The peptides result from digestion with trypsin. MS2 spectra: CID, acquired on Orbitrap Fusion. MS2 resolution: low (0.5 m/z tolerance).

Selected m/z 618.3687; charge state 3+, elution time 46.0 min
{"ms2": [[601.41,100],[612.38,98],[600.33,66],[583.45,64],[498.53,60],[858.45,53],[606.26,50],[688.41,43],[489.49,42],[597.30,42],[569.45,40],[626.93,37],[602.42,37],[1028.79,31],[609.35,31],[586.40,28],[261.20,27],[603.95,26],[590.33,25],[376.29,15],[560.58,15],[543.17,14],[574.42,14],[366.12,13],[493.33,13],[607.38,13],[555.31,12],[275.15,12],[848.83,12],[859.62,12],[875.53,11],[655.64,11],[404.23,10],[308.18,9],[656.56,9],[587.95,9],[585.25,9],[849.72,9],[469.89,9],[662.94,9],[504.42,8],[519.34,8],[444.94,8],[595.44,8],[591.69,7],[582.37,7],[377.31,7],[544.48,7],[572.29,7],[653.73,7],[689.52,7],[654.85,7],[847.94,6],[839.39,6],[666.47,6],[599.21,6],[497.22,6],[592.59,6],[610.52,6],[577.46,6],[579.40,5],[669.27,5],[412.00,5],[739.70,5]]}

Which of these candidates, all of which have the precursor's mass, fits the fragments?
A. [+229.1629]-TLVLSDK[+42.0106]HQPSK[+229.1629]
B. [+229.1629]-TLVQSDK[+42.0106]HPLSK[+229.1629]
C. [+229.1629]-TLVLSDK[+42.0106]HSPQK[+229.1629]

Choice C ([+229.1629]-TLVLSDK[+42.0106]HSPQK[+229.1629]). b and y ions matched to peaks: 13 for A, 6 for B and 15 for C.

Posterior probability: 99%
Ion assignments:
y3	601.41
precursor-18^3	612.38
b8^2	583.45
y6^2	498.53
b6	858.45
y4	688.41
b9^2	626.93
y3 isotope	602.42
y8-18^2	590.33
y1	376.29
b8-18^2	574.42
b11^3	493.33
b6 isotope	859.62
y2	504.42
y4 isotope	689.52
b10-18^2	666.47
b11^2	739.70